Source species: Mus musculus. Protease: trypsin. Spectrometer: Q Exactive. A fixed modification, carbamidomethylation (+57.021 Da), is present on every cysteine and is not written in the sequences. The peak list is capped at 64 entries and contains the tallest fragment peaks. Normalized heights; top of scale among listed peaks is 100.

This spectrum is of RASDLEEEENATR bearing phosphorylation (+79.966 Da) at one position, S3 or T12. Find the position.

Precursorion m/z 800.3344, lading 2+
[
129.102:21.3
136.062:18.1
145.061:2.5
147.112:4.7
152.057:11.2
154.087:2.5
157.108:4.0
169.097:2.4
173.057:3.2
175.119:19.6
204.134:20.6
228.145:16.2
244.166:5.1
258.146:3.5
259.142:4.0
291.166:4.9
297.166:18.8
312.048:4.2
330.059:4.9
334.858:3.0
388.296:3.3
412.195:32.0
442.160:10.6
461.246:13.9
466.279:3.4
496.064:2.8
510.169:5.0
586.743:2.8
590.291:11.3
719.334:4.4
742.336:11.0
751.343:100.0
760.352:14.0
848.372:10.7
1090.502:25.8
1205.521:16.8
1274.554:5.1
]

The location is S3: RAS[Phospho]DLEEEENATR. Ion(s) y4 at 461.246, y9 at 1090.502 and y10 at 1205.521: match for S3, no match for T12.

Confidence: 0.99
Fragment assignments:
| m/z | ion |
|---|---|
| 175.119 | y1 |
| 461.246 | y4 |
| 590.291 | y5 |
| 719.334 | y6 |
| 848.372 | y7 |
| 1090.502 | y9 |
| 1205.521 | y10 |
| 228.145 | b2 |
| 510.169 | b4 |
| 157.108 | y1-H2O |
| 259.142 | y2-NH3 |
| 1274.554 | y11-H3PO4 |
| 297.166 | b3-H3PO4 |
| 412.195 | b4-H3PO4 |
| 751.343 | precursor-H3PO4++ |